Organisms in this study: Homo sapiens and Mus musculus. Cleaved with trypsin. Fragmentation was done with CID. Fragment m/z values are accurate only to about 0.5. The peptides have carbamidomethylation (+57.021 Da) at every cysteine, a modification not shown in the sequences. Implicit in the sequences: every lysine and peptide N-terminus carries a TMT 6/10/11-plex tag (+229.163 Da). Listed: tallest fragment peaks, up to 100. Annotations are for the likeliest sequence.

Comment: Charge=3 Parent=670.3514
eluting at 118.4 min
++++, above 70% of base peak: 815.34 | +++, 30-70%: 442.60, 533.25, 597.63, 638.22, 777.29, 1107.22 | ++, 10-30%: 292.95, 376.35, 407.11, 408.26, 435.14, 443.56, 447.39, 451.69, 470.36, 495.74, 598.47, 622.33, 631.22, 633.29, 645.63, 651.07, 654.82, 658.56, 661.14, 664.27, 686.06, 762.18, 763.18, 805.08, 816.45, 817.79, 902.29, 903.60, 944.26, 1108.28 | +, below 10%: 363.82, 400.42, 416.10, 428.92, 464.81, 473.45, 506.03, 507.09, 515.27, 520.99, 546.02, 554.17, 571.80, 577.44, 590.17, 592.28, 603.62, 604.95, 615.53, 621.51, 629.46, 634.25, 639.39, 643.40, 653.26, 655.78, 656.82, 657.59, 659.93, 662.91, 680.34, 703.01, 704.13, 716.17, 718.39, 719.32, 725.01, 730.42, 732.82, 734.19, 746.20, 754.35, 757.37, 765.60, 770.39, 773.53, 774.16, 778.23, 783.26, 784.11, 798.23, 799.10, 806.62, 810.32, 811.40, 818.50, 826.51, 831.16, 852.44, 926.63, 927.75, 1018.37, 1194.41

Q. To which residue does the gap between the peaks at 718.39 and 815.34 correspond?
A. Between the peaks lies a gap of 96.95, matching proline (P), for which the residue mass is 97.05.

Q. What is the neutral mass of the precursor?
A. 2008.032 Da, where the mass equals 3 times (m/z − 1.00728).

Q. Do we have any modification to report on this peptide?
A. No, nothing to report.

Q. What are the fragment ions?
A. 442.60 (b8-H2O 2+), 451.69 (b8 2+), 533.25 (b9 2+), 554.17 (y9 2+), 597.63 (b10 2+), 631.22 (b5), 664.27 (p-H2O 3+), 703.01 (b12 2+), 718.39 (y6), 730.42 (b6), 798.23 (y7-NH3), 815.34 (y7), 816.45 (y7 M+1), 831.16 (b7), 902.29 (b8), 944.26 (y8), 1107.22 (y9), 1108.28 (y9 M+1), 1194.41 (b10)

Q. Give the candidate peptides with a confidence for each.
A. AATSAVTAYEPLDSLDR
Chance of being right: 99%